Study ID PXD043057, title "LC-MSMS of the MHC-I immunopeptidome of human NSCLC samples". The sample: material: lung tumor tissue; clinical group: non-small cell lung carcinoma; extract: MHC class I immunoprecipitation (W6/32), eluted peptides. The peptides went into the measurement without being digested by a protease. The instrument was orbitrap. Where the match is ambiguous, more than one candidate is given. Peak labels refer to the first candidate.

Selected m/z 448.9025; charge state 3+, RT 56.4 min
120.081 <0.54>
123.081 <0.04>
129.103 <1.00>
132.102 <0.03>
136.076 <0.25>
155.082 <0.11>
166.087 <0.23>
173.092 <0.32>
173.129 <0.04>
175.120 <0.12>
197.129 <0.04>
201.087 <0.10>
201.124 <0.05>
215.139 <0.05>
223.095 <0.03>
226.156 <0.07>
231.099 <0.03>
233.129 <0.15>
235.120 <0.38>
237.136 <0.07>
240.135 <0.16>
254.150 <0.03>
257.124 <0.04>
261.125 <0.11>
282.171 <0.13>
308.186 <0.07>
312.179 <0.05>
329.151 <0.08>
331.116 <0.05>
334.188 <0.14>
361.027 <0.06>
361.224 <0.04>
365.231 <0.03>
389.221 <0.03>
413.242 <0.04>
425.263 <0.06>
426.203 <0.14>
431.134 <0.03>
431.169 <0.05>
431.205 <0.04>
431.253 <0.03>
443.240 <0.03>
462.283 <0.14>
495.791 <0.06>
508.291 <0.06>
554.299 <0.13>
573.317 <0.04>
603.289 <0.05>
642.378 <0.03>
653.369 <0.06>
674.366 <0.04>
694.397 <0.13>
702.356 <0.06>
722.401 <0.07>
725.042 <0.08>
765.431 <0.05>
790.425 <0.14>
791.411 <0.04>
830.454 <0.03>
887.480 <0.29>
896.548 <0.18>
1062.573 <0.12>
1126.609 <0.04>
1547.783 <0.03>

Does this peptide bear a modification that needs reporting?
No modifications to list.

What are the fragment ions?
120.08 = immonium F; 136.08 = immonium Y; 166.09 = y1; 173.09 = a2; 201.09 = b2; 329.15 = y2; 334.19 = int(PHV); 365.23 = int(HVK); 389.22 = int(KPY); 426.20 = y3; 462.28 = int(KPHV); 508.29 = y8++; 554.30 = y4; 653.37 = y5; 722.40 = int(PHVKPY); 790.43 = y6; 791.41 = b7; 887.48 = y7; 1126.61 = y9-H2O

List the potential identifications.
AEEKPHVKPYF - 0.99

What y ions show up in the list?
y1, y2, y3, y4, y5, y6, y7 and y8.

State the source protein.
Myosin light chain kinase, smooth muscle (MYLK, Q15746), residues 1801 to 1811.